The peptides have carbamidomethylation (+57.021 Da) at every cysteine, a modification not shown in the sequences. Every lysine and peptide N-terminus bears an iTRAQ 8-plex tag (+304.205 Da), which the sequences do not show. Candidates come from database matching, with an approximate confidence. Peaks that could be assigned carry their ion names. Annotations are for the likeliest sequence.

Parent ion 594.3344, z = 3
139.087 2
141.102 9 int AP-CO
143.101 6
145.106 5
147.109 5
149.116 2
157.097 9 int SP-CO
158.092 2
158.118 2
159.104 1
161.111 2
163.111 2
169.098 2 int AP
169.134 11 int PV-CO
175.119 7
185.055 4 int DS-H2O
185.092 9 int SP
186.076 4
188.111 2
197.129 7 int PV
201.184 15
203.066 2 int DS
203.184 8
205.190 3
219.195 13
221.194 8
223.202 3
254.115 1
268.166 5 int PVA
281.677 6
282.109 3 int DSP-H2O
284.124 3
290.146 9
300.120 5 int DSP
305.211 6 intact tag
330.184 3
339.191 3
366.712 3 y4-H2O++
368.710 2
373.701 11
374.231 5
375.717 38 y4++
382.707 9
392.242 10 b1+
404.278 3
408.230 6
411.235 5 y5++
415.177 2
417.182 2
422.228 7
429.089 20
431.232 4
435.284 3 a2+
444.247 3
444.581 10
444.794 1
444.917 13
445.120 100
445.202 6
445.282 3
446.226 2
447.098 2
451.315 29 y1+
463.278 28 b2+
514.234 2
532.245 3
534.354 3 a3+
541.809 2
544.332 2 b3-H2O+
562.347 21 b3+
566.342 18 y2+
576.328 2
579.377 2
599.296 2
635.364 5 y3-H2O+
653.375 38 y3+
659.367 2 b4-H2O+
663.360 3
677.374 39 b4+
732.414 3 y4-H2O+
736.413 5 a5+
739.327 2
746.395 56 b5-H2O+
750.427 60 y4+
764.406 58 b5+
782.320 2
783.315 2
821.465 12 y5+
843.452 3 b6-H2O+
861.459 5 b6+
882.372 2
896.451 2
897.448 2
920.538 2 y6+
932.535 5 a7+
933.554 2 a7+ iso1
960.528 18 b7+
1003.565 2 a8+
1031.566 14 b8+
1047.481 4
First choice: SAVDSPVAPSDK
Estimated confidence: 0.99
Error: -0.8 ppm; Share of listed intensity explained: 61%; Backbone bonds with an ion: 11 of 11; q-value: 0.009; Source protein: Presequence protease, mitochondrial (Pitrm1, A0A0G2K6D5); Protein positions: 959-970; Neutral mass: 1779.981 Da; Order not shown by the fragments: none

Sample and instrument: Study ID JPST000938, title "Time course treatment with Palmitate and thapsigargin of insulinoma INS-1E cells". Sample origin: Rattus rattus. Cleaved with trypsin. Instrument = LTQ Orbitrap Velos; fragmentation = HCD.